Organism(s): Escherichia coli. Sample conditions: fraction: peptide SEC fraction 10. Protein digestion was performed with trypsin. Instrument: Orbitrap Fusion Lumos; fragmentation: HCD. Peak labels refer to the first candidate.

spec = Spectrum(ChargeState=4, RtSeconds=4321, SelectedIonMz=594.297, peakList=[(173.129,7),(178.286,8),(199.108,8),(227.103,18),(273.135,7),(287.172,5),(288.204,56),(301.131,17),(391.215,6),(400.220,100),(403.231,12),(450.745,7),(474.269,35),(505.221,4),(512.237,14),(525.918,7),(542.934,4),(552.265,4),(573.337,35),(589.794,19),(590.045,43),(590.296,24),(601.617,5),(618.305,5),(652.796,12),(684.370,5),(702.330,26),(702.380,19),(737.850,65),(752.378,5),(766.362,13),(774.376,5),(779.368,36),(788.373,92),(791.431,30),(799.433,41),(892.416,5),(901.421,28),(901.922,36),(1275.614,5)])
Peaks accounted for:
y2 +IR: 288.20
y3 +D: 403.23
y4 +A: 474.27
y5 +V: 573.34
y5++: 287.17
y6 +E: 702.38
y7 +P: 799.43
y7++: 400.22
y8++ +T: 450.75
b2 +HY: 301.13
b4 +FG: 505.22
b5 +I: 618.31
b10++: 652.80
b11++ +V: 702.33
b12++ +A: 737.85
b13++ +T: 788.37
b13+++: 525.92
b15++ +PE: 901.42
y6-H2O: 684.37
y7-H2O++: 391.22
b13-H2O++: 779.37
b15-H2O++: 892.42
a2: 273.14
precursor-H2O++++: 589.79
precursor-NH3++++: 590.05
int(TP): 199.11
int(PE): 227.10
int(PEVAD): 512.24
precursor-NH3++++ iso1: 590.30
b15++ iso1: 901.92
Ranked matches:
1) HYFGINWDRDVATPEVADIR (99%)
PTMs: none; Molecular formula: C107H156N30O32; Bond coverage: 12 of 19; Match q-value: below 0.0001; Protein's organism: Escherichia coli; Order not fixed by the main ion series: H1-Y2, F3-G4, N6-D10, I19-R20